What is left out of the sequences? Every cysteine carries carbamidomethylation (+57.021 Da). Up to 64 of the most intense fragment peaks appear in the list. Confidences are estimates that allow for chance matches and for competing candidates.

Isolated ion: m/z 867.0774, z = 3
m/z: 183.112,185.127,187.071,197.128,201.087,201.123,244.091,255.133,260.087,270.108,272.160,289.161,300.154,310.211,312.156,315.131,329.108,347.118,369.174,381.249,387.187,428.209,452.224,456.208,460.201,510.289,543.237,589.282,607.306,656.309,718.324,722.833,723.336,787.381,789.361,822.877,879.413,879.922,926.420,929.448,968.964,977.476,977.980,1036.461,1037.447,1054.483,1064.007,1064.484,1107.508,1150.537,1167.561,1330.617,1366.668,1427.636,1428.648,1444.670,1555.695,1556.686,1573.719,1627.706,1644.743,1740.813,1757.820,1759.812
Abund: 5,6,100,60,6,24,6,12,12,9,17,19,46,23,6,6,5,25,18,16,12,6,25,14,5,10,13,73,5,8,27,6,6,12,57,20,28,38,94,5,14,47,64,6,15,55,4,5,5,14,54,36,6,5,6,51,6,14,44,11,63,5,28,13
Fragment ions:
183.112,LS-18 internal
185.127,AL internal
187.071,b2
197.128,PV internal
201.087,AE internal
201.123,LS internal
244.091,EN internal
260.087,SGD internal
270.108,GDP internal
272.160,a3
289.161,y2
300.154,b3
310.211,PVL internal
312.156,DPV internal
315.131,AEN internal
347.118,SSGD internal
369.174,b4-18
381.249,PVLA internal
387.187,b4
452.224,y3
456.208,b5-18
510.289,PVLAE internal
589.282,y4
718.324,y5
722.833,y11^2+
723.336,y11^2+ isotope
789.361,y6
822.877,y13^2+
879.413,y14^2+
879.922,y14^2+ isotope
926.420,y7
968.964,y16-17^2+
977.476,y16^2+
977.980,y16^2+ isotope
1036.461,y8-18
1037.447,y8-17
1054.483,y8
1150.537,y20^2+
1167.561,y9
1330.617,y10
1427.636,y11-17
1428.648,y11-17 isotope
1444.670,y11
1555.695,y12-18
1556.686,y12-17
1573.719,y12
1627.706,y13-17
1644.743,y13
1740.813,y14-17
1757.820,y14
Ranking:
#1 DALSSGDPVLAENYLQHAEHYNR (confidence 99%)
Modified residues: none | Monoisotopic mass: 2598.2099 Da | Error: +0.2 ppm | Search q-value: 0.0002 | Protein: DUF4167 domain-containing protein (HYPDE_41738, N0BIS3) | Protein positions: 55-77

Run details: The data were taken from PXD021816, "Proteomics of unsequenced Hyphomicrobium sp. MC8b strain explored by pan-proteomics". The analysed material came from Hyphomicrobium sp. MC8b. Conditions of this sample: strain: MC8b; material: cells; medium: mineral minimal medium; time: exponential phase; genome: PRJEB40967. Digestion was done with trypsin. The instrument in this experiment was Q Exactive HF.